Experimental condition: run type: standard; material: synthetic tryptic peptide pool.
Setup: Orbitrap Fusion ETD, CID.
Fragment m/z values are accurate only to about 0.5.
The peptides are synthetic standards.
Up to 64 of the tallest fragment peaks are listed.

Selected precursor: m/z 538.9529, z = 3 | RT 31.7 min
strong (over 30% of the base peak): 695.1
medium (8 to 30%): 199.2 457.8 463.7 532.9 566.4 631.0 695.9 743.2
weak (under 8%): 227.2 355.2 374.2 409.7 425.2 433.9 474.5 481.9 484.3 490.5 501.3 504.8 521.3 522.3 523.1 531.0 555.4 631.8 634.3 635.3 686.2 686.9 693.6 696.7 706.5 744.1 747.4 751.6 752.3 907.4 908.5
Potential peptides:
1. LLQEALEAEERGTR (prob. 0.99)
Mods: none | Chemical formula: C67H115N21O25 | Calculated mass: 1613.8373 Da | Precursor mass error: -0.3 ppm | Matched intensity: 73% | Backbone bonds with an ion: 7 of 13 | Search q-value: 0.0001
Annotation: 199.2 a2+; 227.2 b2+; 355.2 b3+; 409.7 y7++; 463.7 y12+++; 474.5 y8++; 531.0 y9++; 532.9 prec-H2O+++; 566.4 y10++; 631.0 y11++; 695.1 y12++; 743.2 y13-NH3++; 751.6 y13++